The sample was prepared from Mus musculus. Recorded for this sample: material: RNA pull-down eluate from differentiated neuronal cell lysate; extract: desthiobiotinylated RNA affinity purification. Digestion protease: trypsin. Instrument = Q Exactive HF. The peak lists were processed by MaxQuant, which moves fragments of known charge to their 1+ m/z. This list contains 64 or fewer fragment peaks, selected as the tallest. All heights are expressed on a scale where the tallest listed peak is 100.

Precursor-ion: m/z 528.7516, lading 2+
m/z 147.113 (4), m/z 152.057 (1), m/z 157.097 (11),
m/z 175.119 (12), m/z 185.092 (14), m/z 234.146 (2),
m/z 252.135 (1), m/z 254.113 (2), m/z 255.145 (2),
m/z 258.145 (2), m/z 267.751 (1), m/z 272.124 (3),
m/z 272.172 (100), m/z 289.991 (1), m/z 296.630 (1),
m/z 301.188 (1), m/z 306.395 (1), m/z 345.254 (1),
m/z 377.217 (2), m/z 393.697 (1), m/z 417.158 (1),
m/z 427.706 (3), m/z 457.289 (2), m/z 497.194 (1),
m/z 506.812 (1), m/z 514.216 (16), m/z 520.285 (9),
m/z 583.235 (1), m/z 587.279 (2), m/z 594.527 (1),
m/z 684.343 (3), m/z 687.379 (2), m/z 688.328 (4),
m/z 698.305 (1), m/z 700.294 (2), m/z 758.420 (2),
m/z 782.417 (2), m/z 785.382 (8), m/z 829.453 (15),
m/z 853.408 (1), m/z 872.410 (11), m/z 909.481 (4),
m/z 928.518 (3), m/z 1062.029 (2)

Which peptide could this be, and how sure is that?
* SPSPTAEDPR (high, 99%)

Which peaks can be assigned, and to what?
157.097 → a2+
175.119 → y1+
185.092 → b2+
254.113 → b3-H2O+
255.145 → y2-NH3+
272.124 → b3+
272.172 → y2+
427.706 → y8-H2O++
514.216 → int PTAED
587.279 → y5+
688.328 → y6+
785.382 → y7+
872.410 → y8+

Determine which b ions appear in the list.
b2 and b3.

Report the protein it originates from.
Metastasis-associated protein MTA3 (Mta3, Q924K8), residues 425 to 434.

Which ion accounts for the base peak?
It is y2+ at m/z 272.172: the last 2 residues (PR), charge 1+.